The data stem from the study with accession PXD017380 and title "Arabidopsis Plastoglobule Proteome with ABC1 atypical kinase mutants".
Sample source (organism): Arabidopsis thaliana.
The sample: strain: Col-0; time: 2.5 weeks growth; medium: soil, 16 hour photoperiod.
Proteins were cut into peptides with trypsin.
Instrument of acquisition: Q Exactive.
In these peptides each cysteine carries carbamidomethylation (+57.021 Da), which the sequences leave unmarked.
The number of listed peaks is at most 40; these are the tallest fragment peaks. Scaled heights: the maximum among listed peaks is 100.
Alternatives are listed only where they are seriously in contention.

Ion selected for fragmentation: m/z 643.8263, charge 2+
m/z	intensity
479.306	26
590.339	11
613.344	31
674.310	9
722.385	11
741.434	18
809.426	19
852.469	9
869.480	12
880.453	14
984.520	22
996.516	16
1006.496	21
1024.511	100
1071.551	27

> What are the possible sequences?
GSASDQKPGPVPF [99%]

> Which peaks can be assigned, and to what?
1024.511 b11 | 613.344 y6 | 1071.551 y10 | 984.520 y9 | 1006.496 b11-H2O | 741.434 y7 | 996.516 a11 | 674.310 b7 | 852.469 y8-NH3

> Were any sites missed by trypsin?
Missed cleavages: none.

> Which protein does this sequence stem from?
Coproporphyrinogen-III oxidase 1, chloroplastic (CPX1, Q9LR75), residues 156 to 168; number of other genes with the same peptide: 1.

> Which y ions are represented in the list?
y6, y7, y9 and y10.

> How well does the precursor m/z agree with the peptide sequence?
Calculated m/z 643.8224 implies an error of +6.0 ppm.